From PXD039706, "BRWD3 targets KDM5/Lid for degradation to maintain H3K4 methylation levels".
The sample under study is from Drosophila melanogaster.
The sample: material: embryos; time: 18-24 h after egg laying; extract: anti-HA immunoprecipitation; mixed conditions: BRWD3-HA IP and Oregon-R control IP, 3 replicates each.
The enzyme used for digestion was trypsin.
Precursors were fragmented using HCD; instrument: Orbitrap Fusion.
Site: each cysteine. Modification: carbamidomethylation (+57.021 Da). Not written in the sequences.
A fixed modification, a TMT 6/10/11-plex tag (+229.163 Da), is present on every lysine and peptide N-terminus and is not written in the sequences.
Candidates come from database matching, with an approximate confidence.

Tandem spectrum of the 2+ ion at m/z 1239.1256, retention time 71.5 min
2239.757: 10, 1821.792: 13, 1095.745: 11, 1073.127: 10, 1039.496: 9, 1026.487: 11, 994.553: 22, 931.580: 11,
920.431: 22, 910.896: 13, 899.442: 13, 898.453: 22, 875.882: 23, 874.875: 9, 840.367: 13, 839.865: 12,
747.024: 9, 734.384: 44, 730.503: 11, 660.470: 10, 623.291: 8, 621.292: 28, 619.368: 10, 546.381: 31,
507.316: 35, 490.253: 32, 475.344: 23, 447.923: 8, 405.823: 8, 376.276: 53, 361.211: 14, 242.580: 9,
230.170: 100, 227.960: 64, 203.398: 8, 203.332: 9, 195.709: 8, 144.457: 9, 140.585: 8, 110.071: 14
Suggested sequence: MEMLYEGPHDDEAAIAVK
Confidence: high, 99%
Chemical formula: C103[13C]8H175N23[15N]2O34S2; Monoisotopic mass: 2476.2384 Da; Share of listed intensity explained: 47%; Bond coverage: 9 of 17; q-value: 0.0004; Protein match: Eukaryotic translation elongation factor 2 (eEF2, P13060); Location: 355-372; Species: Drosophila melanogaster; Order taken from the database: Y5-E6, G7-A13, A14-I15
Fragment annotation: {"376.276": "y1", "475.344": "y2", "546.381": "y3", "730.503": "y5", "361.211": "b1", "490.253": "b2", "621.292": "b3", "734.384": "b4", "1026.487": "b6", "110.071": "imm(H)", "230.170": "whole tag"}